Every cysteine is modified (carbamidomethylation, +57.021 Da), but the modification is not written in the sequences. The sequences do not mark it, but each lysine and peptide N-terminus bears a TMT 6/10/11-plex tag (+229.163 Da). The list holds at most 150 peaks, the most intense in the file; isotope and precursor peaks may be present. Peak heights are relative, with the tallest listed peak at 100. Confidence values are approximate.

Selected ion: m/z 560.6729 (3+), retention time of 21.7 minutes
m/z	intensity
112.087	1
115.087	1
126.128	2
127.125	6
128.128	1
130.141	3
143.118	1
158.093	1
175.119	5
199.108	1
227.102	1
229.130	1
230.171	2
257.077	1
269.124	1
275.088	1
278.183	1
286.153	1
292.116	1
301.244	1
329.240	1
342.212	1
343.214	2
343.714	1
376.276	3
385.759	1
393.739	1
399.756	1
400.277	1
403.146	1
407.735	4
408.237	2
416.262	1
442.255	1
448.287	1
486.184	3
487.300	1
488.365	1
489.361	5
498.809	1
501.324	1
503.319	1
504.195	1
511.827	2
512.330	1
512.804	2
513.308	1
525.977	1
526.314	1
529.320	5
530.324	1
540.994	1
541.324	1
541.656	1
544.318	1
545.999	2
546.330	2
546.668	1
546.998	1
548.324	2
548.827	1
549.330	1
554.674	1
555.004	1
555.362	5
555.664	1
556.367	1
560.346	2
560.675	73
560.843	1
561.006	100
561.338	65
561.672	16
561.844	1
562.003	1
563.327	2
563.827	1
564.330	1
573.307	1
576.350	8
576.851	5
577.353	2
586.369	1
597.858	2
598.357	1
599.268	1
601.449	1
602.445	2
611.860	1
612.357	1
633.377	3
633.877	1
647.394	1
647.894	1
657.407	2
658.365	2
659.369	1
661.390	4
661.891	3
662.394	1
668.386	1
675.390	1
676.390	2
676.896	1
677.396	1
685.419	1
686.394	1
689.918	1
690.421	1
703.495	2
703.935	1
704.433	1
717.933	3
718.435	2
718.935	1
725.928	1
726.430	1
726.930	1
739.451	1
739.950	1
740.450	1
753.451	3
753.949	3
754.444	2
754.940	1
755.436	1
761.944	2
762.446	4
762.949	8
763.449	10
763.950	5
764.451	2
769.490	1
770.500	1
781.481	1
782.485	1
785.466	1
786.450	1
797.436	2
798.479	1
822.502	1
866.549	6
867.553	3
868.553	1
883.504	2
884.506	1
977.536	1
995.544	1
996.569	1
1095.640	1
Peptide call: VAEERPTLPVLAR
Est. probability: 0.99
Molecular formula: C72[13C]4H131N20[15N]O21
Monoisotopic mass: 1678.9933 Da
Error: +2.1 ppm
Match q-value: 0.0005
Protein match: Protein-tyrosine sulfotransferase (CHLRE_09g390350v5, A0A2K3DDK1)
Location: 101-113
Species: Chlamydomonas reinhardtii
Neutral mass: 1678.997 Da
Residues whose order the peaks leave open: T7-L8
Annotation: 112.087 is immonium R-NH3; 126.128 is tag reporter; 127.125 is tag reporter; 128.128 is tag reporter; 130.141 is tag reporter; 158.093 is y1-NH3; 175.119 is y1; 199.108 is internal PT; 229.130 is y2-NH3; 230.171 is intact tag; 278.183 is y5++; 286.153 is internal ER; 301.244 is a1; 329.240 is b1; 342.212 is y3-NH3; 400.277 is b2; 407.735 is b5++; 408.237 is b5++ 13C; 501.324 is a3; 503.319 is y9-NH3++; 511.827 is y9++; 512.330 is y9++ 13C; 529.320 is b3; 530.324 is b3 13C; 554.674 is precursor-H2O+++; 555.004 is precursor-NH3+++; 555.362 is y5; 556.367 is y5 13C; 560.675 is precursor+++; 561.006 is precursor+++ 13C; 561.338 is precursor+++ 13C2; 561.672 is precursor+++ 13C3; 563.327 is b8++; 563.827 is b8++ 13C; 564.330 is b8++ 13C2; 576.350 is y10++; 576.851 is y10++ 13C; 577.353 is y10++ 13C2; 611.860 is b9++; 612.357 is b9++ 13C; 658.365 is b4; 659.369 is b4 13C; 661.390 is b10++; 661.891 is b10++ 13C; 662.394 is b10++ 13C2; 676.390 is y12++; 676.896 is y12++ 13C; 677.396 is y12++ 13C2; 717.933 is b11++; 718.435 is b11++ 13C; 718.935 is b11++ 13C2; 753.451 is b12++; 753.949 is b12++ 13C; 769.490 is y7; 770.500 is y7 13C; 797.436 is b5-NH3; 866.549 is y8; 867.553 is y8 13C; 868.553 is y8 13C2; 995.544 is b7-NH3

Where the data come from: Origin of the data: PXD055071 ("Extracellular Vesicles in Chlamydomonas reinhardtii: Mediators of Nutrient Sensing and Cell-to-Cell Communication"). Organism of origin: Chlamydomonas reinhardtii. The sample: material: extracellular vesicles from culture medium. The protease here was trypsin. The spectra come from Orbitrap Fusion, and fragmentation was by HCD.